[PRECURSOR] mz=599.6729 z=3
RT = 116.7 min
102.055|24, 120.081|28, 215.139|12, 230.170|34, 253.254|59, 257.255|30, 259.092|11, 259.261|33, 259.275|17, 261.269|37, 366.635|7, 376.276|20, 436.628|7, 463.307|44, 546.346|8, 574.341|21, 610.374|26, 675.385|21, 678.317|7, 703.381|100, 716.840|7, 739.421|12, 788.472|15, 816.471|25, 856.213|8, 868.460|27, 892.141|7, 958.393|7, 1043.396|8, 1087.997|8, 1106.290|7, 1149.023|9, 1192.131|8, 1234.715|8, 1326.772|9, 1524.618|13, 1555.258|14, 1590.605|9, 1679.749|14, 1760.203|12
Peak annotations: [(376.276, "y1 +K[TMT6plex]"), (463.307, "y2 +S"), (610.374, "y3 +F"), (739.421, "y4 +E"), (868.460, "y5 +E"), (574.341, "b3 +SK[TMT6plex]E"), (703.381, "b4 +E"), (816.471, "b5 +I"), (546.346, "a3"), (675.385, "a4"), (788.472, "a5"), (259.092, "internal EE"), (102.055, "imm E"), (120.081, "imm F"), (230.170, "tag ion")]
Top hit: SK[TMT6plex]EEILEEFSK[TMT6plex]
How sure: secure
Also possible: none
PTMs: a TMT 6/10/11-plex tag on K2 and a TMT 6/10/11-plex tag on K11 | Chemical formula: C75[13C]8H135N15[15N]2O26 | Protein: Heterogeneous nuclear ribonucleoprotein R (MGAL_10B033442, A0A8B6EPK5) | Location: 250-260 | Order not fixed by the main ion series: S1-E3

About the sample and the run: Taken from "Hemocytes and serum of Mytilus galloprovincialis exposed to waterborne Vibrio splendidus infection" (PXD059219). Source organism: Mytilus galloprovincialis. Recorded for this sample: run type: fraction series; material: hemocytes; tmt mix: 5 control and 5 Vibrio splendidus infected pools; fraction: high pH fraction 3. Proteins were digested with trypsin. Which instrument? LTQ Orbitrap Elite.